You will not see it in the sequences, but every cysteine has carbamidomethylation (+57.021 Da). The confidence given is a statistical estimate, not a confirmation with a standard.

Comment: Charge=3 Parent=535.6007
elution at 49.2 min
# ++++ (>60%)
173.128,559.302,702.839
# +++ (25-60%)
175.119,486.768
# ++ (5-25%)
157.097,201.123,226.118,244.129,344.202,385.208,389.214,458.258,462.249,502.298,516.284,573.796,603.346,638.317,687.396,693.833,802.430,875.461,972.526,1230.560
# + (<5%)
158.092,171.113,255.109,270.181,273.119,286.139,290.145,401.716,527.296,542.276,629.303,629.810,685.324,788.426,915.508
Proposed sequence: SIEEDRSGQTLVDR (99%)
PTMs: none
Chemical formula: C64H109N21O27
Mass error: +0.1 ppm
Bonds covered: 11 of 13
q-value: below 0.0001
Protein match: Molybdenum cofactor biosynthesis protein B (SPO0291, Q5LX71)
Location: 25-38
Residues the ladder does not order: S1-I2, G8-Q9
Matched peaks:
- 158.092: y1-NH3
- 173.128: a2
- 175.119: y1
- 201.123: b2
- 273.119: y2-NH3
- 290.145: y2
- 389.214: y3
- 502.298: y4
- 516.284: y9++
- 573.796: y10++
- 603.346: y5
- 629.810: y11-NH3++
- 638.317: y11++
- 693.833: y12-H2O++
- 702.839: y12++
- 788.426: y7
- 875.461: y8
Likely also present: VGLDKPGVMR (2+), giving b2 157.097, b3 270.181, b4 385.208, y4 462.249, y5 559.302, y6 687.396, y8 915.508, y9 972.526

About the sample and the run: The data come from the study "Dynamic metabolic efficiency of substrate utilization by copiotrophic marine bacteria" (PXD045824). Species listed for the study: Alteromonas macleodii and Ruegeria pomeroyi DSS-3. The sample: strain: DSS-3; material: cells; medium: glucose + acetate. Protease for the digest: trypsin. Spectra from Orbitrap Fusion.